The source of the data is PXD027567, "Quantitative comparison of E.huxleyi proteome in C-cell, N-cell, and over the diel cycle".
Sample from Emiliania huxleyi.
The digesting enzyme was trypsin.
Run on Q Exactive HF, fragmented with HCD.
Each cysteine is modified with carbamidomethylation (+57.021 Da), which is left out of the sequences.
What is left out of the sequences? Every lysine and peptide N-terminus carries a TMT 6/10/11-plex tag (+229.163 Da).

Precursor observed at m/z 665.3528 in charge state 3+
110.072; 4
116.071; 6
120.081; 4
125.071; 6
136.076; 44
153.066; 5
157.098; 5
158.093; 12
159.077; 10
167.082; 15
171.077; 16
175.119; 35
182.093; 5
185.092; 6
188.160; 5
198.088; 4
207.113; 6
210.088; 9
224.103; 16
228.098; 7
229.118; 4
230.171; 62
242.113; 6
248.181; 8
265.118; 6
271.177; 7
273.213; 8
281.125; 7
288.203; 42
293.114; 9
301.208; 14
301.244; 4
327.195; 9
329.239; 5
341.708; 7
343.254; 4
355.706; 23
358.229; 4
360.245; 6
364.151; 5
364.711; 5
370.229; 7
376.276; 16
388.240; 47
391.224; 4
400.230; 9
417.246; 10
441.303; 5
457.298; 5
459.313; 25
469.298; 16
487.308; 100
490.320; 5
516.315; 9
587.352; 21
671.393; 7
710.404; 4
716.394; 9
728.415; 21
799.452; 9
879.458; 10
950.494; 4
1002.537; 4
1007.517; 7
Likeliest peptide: ASVPSGASTGAYEAVELR
ID confidence: 99%
Elemental formula: C83[13C]4H141N22[15N]O30 | Calculated monoisotopic mass: 1993.0319 Da | Precursor mass error: +2.3 ppm | Explained intensity: 75% | Measured neutral mass: 1993.037 Da
Peak labels:
110.072; 4 none
116.071; 6 none
120.081; 4 none
125.071; 6 none
136.076; 44 Imm-Y
153.066; 5 none
157.098; 5 PS-28 internal
158.093; 12 y1-17
159.077; 10 AS internal
167.082; 15 PS-18 internal
171.077; 16 none
175.119; 35 y1
182.093; 5 none
185.092; 6 PS internal
188.160; 5 none
198.088; 4 none
207.113; 6 none
210.088; 9 none
224.103; 16 PSG-18 internal
228.098; 7 none
229.118; 4 VE internal
230.171; 62 intact tag
242.113; 6 PSG internal
248.181; 8 none
265.118; 6 YE-28 internal
271.177; 7 y2-17
273.213; 8 a1
281.125; 7 none
288.203; 42 y2
293.114; 9 YE internal
301.208; 14 b1
301.244; 4 none
327.195; 9 none
329.239; 5 none
341.708; 7 none
343.254; 4 none
355.706; 23 none
358.229; 4 none
360.245; 6 a2
364.151; 5 AYE internal
364.711; 5 none
370.229; 7 b2-18
376.276; 16 none
388.240; 47 b2
391.224; 4 none
400.230; 9 none
417.246; 10 y3
441.303; 5 none
457.298; 5 none
459.313; 25 a3
469.298; 16 b3-18
487.308; 100 b3
490.320; 5 none
516.315; 9 y4
587.352; 21 y5
671.393; 7 b5
710.404; 4 b6-18
716.394; 9 y6
728.415; 21 b6
799.452; 9 b7
879.458; 10 y7
950.494; 4 y8
1002.537; 4 none
1007.517; 7 y9